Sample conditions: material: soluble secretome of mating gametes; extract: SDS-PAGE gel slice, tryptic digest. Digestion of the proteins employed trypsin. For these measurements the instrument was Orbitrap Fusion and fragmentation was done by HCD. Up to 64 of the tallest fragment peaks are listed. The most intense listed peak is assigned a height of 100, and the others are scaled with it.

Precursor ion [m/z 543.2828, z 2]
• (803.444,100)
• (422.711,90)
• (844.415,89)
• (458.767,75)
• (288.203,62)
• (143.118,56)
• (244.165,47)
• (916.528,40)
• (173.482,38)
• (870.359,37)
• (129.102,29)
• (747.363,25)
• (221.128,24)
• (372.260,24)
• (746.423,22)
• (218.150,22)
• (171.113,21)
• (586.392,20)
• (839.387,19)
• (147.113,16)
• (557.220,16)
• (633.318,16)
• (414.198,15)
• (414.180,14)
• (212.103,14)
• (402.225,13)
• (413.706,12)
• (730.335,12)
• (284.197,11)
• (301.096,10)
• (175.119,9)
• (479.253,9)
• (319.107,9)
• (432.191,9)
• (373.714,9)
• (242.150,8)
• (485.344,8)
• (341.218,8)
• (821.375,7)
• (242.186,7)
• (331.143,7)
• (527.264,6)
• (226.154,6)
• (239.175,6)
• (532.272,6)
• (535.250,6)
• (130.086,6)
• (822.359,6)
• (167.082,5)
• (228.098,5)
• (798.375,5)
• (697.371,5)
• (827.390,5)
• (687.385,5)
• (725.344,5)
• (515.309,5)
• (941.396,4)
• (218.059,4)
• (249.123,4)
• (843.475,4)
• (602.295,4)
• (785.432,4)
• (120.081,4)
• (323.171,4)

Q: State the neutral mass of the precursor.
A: With 1.00728 as the proton mass, (m/z − 1.00728) × 2 = 1084.551 Da.

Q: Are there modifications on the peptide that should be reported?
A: No, nothing to report.

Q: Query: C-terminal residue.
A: R, arginine.

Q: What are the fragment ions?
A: 175.119 (y1); 288.203 (y2); 532.272 (y4); 633.318 (y5); 747.363 (y6); 844.415 (y7); 422.711 (y7^2); 479.253 (y8^2); 242.150 (b3); 730.335 (y6-17); 827.390 (y7-17); 413.706 (y7-18^2); 414.198 (y7-17^2); 557.220 (PNTED internal)

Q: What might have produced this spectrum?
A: AGLPNTEDIR (99%)

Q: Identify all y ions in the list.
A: y1, y2, y4, y5, y6, y7 and y8.

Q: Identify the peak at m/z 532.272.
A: m/z 532.272 is due to y4, that is, the last 4 residues (EDIR), charge 1+.

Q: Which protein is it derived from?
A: fructose-bisphosphate aldolase (CHLRE_02g093450v5, A8I9H5), residues 36 to 45.

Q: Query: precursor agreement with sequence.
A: Calculated m/z 543.2829 implies an error of -0.2 ppm.